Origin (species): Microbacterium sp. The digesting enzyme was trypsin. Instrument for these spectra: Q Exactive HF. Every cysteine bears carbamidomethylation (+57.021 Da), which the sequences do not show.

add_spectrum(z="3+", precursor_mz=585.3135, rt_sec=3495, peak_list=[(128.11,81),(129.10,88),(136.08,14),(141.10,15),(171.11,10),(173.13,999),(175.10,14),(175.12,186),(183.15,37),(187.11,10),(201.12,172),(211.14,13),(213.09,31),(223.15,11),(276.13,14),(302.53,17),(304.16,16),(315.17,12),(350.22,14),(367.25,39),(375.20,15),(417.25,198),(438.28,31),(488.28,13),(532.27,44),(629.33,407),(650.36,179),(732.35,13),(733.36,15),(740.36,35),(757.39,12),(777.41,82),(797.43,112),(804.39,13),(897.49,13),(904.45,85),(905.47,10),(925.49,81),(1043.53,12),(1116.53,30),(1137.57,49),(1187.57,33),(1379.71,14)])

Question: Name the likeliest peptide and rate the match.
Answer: TVPLRAPDFQPDLER (0.99)

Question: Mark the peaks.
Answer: 173.13 (a2+), 175.12 (y1+), 183.15 (internal-PL-CO), 201.12 (b2+), 211.14 (internal-PL), 213.09 (internal-PD), 276.13 (internal-FQ), 304.16 (y2+), 315.17 (y5++), 367.25 (internal-PLR), 417.25 (y3+), 438.28 (internal-PLRA), 532.27 (y4+), 629.33 (y5+), 650.36 (internal-PLRAPD), 740.36 (y6-NH3+), 757.39 (y6+), 777.41 (y13++), 904.45 (y7+), 1116.53 (y9+), 1187.57 (y10+)

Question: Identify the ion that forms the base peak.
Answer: At m/z 173.13 the ion is a2+, which denotes the first 2 residues (TV), charge 1+, minus CO.

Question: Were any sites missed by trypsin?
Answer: 1 in total, after R5.

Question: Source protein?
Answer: Aminotransferase (MLI01_17240, A0A4Y4B7R7, Microbacterium maritypicum), residues 162 to 176; the same sequence is also encoded elsewhere (other genes: 3).

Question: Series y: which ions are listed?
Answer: y1, y2, y3, y4, y5, y6, y7, y9, y10 and y13.